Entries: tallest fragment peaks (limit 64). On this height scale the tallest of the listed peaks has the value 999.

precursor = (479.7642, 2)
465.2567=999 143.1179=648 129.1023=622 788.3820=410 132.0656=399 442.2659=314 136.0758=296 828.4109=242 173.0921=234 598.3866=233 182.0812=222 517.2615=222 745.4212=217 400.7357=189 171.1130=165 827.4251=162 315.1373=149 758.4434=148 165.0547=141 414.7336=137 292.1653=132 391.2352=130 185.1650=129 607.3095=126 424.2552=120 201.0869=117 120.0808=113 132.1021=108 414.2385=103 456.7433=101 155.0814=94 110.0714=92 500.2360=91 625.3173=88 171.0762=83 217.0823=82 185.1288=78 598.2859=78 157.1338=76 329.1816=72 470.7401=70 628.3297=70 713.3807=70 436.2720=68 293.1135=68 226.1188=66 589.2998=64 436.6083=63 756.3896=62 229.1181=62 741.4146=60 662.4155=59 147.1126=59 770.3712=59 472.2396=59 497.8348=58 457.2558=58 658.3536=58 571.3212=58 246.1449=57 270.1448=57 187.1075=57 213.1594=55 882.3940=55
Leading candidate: AEKLPSSNL
Est. probability: 99%
Formula: C41H71N11O15
Organism: Homo sapiens
Order not fixed by the main ion series: A1-E2, P5-S7
Labelled peaks: 132.1021 (y1); 173.0921 (a2); 201.0869 (b2); 229.1181 (y2-NH3); 246.1449 (y2); 329.1816 (b3); 424.2552 (b4-H2O); 442.2659 (b4); 500.2360 (y5-NH3); 517.2615 (y5); 713.3807 (b7); 741.4146 (y7-NH3); 758.4434 (y7); 827.4251 (b8)

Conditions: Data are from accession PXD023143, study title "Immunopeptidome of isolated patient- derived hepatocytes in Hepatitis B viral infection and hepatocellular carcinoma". The sample derives from Homo sapiens. Sample conditions: extract: HLA-I bound peptides (immunoprecipitation). Data were acquired on peptides that had not been treated with a protease. These are HCD spectra acquired on Orbitrap Fusion Lumos.